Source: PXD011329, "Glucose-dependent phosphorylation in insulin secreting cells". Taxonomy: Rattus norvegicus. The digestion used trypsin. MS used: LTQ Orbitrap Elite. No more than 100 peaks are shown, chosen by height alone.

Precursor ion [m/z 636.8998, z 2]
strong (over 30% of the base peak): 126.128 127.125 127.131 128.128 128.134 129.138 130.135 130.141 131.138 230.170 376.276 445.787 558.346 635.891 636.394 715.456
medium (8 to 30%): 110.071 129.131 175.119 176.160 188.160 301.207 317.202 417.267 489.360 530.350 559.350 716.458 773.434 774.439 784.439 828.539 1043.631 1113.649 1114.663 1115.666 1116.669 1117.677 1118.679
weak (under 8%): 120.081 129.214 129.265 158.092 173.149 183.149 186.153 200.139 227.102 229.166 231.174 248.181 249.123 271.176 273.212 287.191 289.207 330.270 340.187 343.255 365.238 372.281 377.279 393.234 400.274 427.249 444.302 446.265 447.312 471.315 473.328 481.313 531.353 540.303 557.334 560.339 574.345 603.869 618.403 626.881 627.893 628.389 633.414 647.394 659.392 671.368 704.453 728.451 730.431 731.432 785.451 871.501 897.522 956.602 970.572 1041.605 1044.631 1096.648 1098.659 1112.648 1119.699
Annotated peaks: 376.28 is y1; 489.36 is y2; 618.40 is y3; 715.46 is y4; 828.54 is y5; 956.60 is y6; 317.20 is b1; 558.35 is b3; 784.44 is b5; 897.52 is b6; 427.25 is b2-H2O; 289.21 is a1; 417.27 is a2; 530.35 is a3; 627.89 is parent-H2O++; 628.39 is parent-NH3++; 340.19 is int IPE; 230.17 is intact tag; 126.13 is reporter ion; 127.13 is reporter ion; 127.13 is reporter ion; 128.13 is reporter ion; 128.13 is reporter ion; 129.13 is reporter ion; 129.14 is reporter ion; 130.14 is reporter ion; 130.14 is reporter ion; 131.14 is reporter ion; 231.17 is intact tag 13C; 377.28 is y1 13C; 531.35 is a3 13C; 559.35 is b3 13C; 716.46 is y4 13C
First choice: (+229.16)-SQIPEIK(+229.16) (confident)
Modified residues: a TMT 6/10/11-plex tag on the N-terminus and a TMT 6/10/11-plex tag on K7; Formula: C52[13C]8H103N11[15N]2O16; Monoisotopic mass: 1271.7855 Da; Mass error: -0.3 ppm; Explained intensity: 67%; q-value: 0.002; Measured neutral mass: 1271.785 Da